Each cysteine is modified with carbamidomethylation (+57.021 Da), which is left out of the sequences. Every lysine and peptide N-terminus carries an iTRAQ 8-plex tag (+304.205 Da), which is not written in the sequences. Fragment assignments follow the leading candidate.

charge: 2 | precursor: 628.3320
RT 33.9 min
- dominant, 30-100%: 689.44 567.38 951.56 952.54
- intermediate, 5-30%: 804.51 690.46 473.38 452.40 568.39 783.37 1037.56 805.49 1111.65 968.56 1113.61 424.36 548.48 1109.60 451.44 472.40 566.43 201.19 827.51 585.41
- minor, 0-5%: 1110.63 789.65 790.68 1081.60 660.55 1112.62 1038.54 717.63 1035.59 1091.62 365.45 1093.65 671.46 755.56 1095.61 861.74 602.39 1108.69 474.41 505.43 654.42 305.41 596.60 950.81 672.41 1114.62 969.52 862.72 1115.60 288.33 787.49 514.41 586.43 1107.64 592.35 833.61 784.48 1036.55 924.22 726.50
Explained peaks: y2 288.33 | y4 473.38 | y5 602.39 | y6 689.44 | y7 804.51 | b1 452.40 | b2 567.38 | b3 654.42 | b4 783.37 | b6 968.56 | b7 1081.60 | y5-NH3 585.41 | y6-H2O 671.46 | y7-NH3 787.49 | b6-NH3 951.56 | a1 424.36 | y4 iso1 474.41 | b2 iso1 568.39 | y6 iso1 690.46 | b4 iso1 784.48 | y7 iso1 805.49 | b6-NH3 iso1 952.54 | b6 iso1 969.52
Shortlist:
1. FDSEGQLR, probability 99%
Modified residues: only the fixed ones
Formula: C47[13C]7H86N15[15N]O18
Theoretical neutral mass: 1254.6511 Da
Precursor mass error: -1.3 ppm
Stretches of unproven order: G5-Q6

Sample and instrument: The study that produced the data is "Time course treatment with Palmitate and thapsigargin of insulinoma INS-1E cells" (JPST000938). Organism(s): Rattus rattus. The sample: material: INS-1E insulinoma cells; strain: INS-1E. The enzyme used for digestion was trypsin. The spectra come from LTQ Orbitrap Velos, and fragmentation was by CID. Fragment m/z values are accurate only to about 0.5.